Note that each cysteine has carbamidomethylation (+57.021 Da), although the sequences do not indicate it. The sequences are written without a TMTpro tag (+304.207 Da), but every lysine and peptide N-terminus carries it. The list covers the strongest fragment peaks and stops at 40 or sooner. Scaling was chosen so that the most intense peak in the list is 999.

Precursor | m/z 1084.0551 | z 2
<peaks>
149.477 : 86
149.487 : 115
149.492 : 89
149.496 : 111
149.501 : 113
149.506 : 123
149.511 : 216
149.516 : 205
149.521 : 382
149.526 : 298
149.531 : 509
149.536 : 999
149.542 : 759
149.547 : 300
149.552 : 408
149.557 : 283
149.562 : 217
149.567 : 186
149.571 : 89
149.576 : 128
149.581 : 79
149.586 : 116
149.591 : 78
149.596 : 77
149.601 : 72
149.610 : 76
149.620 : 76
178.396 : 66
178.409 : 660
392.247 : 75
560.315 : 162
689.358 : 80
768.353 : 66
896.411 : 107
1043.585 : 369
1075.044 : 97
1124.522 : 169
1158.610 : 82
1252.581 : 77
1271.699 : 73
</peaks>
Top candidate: SSCEQLDQLIEALNSR
Probability: 99%
Mods: only the fixed ones
Molecular formula: C83[13C]7H152N24[15N]2O33S
Precursor mass error: +2.1 ppm
Bonds covered: 8 of 15
Protein match: Bromodomain adjacent to zinc finger domain protein 1A (BAZ1A, Q9NRL2)
Measured neutral mass: 2166.096 Da
Peak annotations: b1 at 392.247, y5 at 560.315, y6 at 689.358, b4 at 768.353, b5 at 896.411, y9 at 1043.585, prec-H2O^2 at 1075.044, b7 at 1124.522, y10 at 1158.610, b8 at 1252.581, y11 at 1271.699

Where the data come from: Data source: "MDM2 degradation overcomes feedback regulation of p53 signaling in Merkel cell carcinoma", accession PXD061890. Sample species: Homo sapiens. Protein digestion was performed with trypsin. Acquired on Orbitrap Fusion Lumos with HCD.